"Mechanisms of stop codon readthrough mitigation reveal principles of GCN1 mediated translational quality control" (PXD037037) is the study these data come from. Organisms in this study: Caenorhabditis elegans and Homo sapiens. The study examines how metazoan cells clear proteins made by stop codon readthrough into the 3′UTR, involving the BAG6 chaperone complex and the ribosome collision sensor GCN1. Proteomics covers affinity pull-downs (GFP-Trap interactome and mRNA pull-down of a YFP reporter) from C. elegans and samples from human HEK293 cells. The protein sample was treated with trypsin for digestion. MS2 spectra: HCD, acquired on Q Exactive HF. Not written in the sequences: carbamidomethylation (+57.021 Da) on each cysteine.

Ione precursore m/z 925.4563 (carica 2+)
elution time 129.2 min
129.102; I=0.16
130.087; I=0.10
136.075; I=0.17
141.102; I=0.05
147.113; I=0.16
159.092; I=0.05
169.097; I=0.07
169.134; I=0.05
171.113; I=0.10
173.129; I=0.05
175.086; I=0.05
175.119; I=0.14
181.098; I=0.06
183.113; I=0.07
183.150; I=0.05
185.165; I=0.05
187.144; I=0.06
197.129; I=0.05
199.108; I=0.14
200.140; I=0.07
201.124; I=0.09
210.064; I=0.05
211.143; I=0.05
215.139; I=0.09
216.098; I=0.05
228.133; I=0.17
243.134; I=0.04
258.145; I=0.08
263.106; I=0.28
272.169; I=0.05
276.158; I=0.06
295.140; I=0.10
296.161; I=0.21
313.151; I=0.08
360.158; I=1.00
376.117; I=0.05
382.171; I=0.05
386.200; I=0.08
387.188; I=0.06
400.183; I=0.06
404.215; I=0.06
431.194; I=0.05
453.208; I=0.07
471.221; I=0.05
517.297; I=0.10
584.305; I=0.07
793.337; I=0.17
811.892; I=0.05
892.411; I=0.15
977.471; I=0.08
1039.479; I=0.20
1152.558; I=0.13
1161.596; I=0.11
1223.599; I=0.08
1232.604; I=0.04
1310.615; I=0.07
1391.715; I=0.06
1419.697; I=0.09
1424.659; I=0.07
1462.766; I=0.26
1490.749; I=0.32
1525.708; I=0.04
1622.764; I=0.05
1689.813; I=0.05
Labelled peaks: no ion series assigned
Peptide candidates: no reliable match